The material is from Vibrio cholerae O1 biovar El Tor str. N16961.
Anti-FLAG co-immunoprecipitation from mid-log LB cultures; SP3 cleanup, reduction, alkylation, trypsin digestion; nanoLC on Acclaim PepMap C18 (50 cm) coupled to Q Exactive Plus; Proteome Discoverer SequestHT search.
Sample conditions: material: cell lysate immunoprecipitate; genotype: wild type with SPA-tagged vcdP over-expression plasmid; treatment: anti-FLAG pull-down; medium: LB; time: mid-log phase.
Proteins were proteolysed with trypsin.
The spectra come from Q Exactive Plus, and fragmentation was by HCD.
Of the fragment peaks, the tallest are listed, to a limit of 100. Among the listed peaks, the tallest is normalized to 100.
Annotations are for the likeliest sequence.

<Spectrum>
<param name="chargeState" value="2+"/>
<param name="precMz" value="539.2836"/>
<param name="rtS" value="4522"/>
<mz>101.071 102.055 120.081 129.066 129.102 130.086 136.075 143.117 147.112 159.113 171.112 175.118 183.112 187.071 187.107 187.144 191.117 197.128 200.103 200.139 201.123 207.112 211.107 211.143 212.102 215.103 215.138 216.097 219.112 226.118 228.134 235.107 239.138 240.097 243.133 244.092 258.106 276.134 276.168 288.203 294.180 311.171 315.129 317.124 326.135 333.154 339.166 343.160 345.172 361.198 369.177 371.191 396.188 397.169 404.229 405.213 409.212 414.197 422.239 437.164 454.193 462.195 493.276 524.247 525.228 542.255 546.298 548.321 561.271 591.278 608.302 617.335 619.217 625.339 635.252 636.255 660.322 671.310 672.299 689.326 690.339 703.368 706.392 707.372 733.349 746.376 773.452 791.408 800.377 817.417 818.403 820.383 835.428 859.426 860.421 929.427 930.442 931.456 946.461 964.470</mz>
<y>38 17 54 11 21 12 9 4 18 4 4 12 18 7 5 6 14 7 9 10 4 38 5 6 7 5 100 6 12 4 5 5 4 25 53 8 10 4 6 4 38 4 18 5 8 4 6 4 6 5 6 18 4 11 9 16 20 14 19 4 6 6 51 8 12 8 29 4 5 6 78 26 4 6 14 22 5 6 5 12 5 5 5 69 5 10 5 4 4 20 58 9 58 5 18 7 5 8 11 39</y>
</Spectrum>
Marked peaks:
101.07 Q immonium
102.06 E immonium
120.08 F immonium
129.10 y(1)-H2O
130.09 y(1)-NH3
147.11 y(1)
187.07 internal DA
187.11 internal VD-CO
200.10 internal AQ
200.14 internal QV-CO
215.10 internal VD
215.14 a(2)
228.13 internal QV
240.10 internal EQ-H2O
243.13 b(2)
258.11 internal EQ
276.13 internal QF
276.17 y(2)-H2O
294.18 y(2)
315.13 internal DAQ
343.16 internal QVD
371.19 b(3)
404.23 y(3)-H2O
405.21 y(3)-NH3
409.21 y(7)-H2O++
414.20 internal QVDA
422.24 y(3)
462.20 internal DAQF
493.28 y(4)
591.28 y(5)-NH3
608.30 y(5)
690.34 y(6)-NH3
707.37 y(6)
817.42 y(7)-H2O
818.40 y(7)-NH3
835.43 y(7)
931.46 b(8)
946.46 y(8)-H2O
964.47 y(8)
Match: IEQVDAQFK
Assignment confidence: 0.99
Not ruled out: -
PTMs: none; Molecular formula: C48H76N12O16; Theoretical neutral mass: 1076.5502 Da; Bond coverage: 8 of 8; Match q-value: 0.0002; From protein: Iron(III) ABC transporter, periplasmic iron-compound-binding protein (VC_A0227, Q9KMU2); Protein's organism: Vibrio cholerae; Observed mass: 1076.553 Da